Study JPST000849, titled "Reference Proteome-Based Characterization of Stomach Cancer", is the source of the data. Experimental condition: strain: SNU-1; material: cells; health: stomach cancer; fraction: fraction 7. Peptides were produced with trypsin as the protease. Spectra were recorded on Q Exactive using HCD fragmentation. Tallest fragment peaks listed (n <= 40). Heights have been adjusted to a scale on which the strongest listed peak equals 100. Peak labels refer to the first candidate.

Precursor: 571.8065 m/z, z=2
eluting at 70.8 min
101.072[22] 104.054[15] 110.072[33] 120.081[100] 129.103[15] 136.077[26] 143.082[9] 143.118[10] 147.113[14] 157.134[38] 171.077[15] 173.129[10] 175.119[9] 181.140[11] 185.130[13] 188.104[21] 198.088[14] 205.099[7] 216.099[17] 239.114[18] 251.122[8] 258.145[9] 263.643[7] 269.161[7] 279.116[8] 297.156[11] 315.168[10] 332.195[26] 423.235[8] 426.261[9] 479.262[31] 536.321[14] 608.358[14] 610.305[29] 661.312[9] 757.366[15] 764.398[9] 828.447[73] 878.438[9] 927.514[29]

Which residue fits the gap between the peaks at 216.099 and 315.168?
Here the gap is 99.069, a match for valine (V) with its residue mass of 99.068.

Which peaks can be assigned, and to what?
101.072 = Q immonium, 136.077 = Y immonium, 181.140 = y1, 188.104 = a2, 198.088 = b2-18, 216.099 = b2, 258.145 = internal-TVG, 297.156 = b3-18, 315.168 = b3, 608.358 = y4, 828.447 = y6, 927.514 = y7

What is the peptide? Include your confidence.
1) NTVGYLQWR[+6.0201] - 99%